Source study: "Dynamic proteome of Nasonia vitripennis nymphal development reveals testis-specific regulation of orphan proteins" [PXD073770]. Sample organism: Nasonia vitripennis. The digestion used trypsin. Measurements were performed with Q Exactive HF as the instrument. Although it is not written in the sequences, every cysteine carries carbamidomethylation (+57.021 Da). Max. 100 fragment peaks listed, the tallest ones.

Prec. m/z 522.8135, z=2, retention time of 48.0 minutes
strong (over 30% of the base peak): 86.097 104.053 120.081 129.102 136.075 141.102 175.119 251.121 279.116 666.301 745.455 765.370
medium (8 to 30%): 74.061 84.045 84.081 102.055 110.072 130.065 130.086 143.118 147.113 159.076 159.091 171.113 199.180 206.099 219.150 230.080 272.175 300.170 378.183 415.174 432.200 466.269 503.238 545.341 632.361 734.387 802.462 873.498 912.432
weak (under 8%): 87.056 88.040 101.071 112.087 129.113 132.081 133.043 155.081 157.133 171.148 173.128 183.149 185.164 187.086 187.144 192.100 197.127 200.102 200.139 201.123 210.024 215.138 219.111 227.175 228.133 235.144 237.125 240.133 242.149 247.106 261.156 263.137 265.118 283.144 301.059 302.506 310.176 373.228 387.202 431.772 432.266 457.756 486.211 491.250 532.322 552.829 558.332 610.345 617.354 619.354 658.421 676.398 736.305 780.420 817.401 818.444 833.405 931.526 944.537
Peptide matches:
  LWSIIKER (95%)
Formula: C49H81N13O12 | Calculated monoisotopic mass: 1043.6128 Da | Intensity explained: 24% | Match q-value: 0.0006 | Protein match: Upstream activation factor subunit spp27 (A0A7M7GD48) | Residues whose order the peaks leave open: I5-E7
Assigned peaks: y1 at 175.119, y4 at 545.341, y5 at 658.421, y6 at 745.455, y6++ at 373.228, y7 at 931.526, y7++ at 466.269, b2 at 300.170, b3 at 387.202, y7-NH3++ at 457.756, a2 at 272.175, immonium E-H2O at 84.045, immonium K-NH3 at 84.081, immonium L/I at 86.097, immonium E at 102.055, immonium R-NH3 at 112.087, immonium R at 129.113, immonium W at 159.091
Probably co-isolated: MFVYAPCR/2 at m/z 522.24, with b2 at 279.116, b3 at 378.183, y3 at 432.200, y4 at 503.238, y5 at 666.301, y6 at 765.370, y7 at 912.432